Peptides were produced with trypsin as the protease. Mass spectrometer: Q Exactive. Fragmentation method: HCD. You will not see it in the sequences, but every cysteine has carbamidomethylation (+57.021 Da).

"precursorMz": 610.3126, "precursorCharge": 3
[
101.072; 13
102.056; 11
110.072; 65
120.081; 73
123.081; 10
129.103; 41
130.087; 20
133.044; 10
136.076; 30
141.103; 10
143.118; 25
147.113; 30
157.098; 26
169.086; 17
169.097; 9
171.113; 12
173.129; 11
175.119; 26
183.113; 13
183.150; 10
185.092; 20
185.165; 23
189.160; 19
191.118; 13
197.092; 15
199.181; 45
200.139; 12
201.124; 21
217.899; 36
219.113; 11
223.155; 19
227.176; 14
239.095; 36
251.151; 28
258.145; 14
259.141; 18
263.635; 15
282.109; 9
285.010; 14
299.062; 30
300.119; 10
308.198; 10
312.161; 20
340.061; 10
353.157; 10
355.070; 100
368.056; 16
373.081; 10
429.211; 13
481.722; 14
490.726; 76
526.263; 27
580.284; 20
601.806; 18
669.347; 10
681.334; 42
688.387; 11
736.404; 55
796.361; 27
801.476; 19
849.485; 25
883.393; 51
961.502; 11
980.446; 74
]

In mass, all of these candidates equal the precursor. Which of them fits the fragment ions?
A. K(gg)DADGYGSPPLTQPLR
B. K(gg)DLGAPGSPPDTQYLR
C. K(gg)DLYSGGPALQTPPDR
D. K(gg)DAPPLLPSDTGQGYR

Option D. Matched b and y fragment ions: 2 for A, 1 for B, 1 for C and 13 for D.

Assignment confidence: confident, 99%
Ion assignments: 101.072 immonium Q, 136.076 immonium Y, 175.119 y1, 263.635 b4++, 282.109 int. PSD-H2O, 300.119 int. PSD, 308.198 int. PPL, 312.161 b5++, 429.211 b3, 481.722 y9-H2O++, 490.726 y9++, 526.263 b4, 580.284 y5, 681.334 y6, 736.404 b6, 796.361 y7, 849.485 b7, 883.393 y8, 980.446 y9